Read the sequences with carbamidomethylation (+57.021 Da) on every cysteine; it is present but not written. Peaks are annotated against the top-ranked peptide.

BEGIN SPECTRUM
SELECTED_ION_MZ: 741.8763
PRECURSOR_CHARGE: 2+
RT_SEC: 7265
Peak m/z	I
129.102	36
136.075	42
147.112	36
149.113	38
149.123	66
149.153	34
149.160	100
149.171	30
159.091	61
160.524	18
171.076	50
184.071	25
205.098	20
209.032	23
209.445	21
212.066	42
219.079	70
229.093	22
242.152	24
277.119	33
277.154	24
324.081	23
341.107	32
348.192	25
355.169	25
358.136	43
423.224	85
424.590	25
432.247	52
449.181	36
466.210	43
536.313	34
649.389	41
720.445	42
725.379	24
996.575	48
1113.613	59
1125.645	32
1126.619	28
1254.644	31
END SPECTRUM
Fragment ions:
147.112: y1
423.224: y3
536.313: y4
649.389: y5
996.575: y8
1254.644: y10
229.093: b2
358.136: b3
129.102: y1-H2O
212.066: b2-NH3
341.107: b3-NH3
348.192: YLA internal
136.075: imm Y
Top hit: NNEEYLALIFEK
Probability correct: 0.99
Mods: none | Calculated monoisotopic mass: 1481.7402 Da | Precursor mass error: -1.5 ppm | Matched intensity: 34% | Cleavages seen: 7 of 11 | Protein's organism: Homo sapiens | Order not fixed by the main ion series: Y5-A7, F10-E11

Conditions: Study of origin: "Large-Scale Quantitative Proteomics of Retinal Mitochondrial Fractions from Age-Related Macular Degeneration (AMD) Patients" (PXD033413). Species: Homo sapiens. Sample conditions: material: retinal pigment epithelium, organelle-enriched fraction; clinical group: early AMD (Minnesota Grading System stage 2). enzyme=trypsin. Source instrument: Orbitrap Fusion Lumos.